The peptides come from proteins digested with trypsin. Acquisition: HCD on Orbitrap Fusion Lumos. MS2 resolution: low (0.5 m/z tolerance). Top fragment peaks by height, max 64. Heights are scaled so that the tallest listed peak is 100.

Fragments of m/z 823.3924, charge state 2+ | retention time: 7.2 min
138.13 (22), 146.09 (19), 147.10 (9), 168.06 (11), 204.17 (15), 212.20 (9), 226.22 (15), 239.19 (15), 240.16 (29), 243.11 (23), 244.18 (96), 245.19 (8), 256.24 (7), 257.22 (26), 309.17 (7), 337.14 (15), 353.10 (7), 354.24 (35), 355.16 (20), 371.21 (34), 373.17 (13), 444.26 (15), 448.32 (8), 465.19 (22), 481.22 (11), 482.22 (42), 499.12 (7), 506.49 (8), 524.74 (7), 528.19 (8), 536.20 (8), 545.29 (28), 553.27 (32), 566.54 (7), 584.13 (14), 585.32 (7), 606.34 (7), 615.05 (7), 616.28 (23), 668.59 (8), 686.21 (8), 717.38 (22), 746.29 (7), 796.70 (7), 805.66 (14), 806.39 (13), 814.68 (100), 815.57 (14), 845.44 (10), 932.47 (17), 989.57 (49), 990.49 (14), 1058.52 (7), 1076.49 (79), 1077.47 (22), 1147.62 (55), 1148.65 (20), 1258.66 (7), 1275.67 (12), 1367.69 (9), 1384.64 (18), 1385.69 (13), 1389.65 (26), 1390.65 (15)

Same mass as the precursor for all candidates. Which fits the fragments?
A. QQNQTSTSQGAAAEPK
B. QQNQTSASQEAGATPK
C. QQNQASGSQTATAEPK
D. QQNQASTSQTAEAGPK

Answer: C

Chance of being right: 99%
Fragment assignments:
- y1, 147.10
- y2-H2O, 226.22
- b2-H2O, 239.19
- b2-NH3, 240.16
- y2, 244.18
- b2, 257.22
- b3-H2O, 353.10
- b3-NH3, 354.24
- b3, 371.21
- y3, 373.17
- y4, 444.26
- b4-H2O, 481.22
- b4-NH3, 482.22
- b4, 499.12
- y5-NH3, 528.19
- y5, 545.29
- b5-NH3, 553.27
- y6, 616.28
- y7, 717.38
- precursor-H2O 2+, 814.68
- y8, 845.44
- y9, 932.47
- y10, 989.57
- y10 isotope, 990.49
- y11-H2O, 1058.52
- y11, 1076.49
- y11 isotope, 1077.47
- y12, 1147.62
- y12 isotope, 1148.65
- y13-NH3, 1258.66
- y13, 1275.67
- b14-H2O, 1384.64
- b14-H2O isotope, 1385.69
- y14, 1389.65
- y14 isotope, 1390.65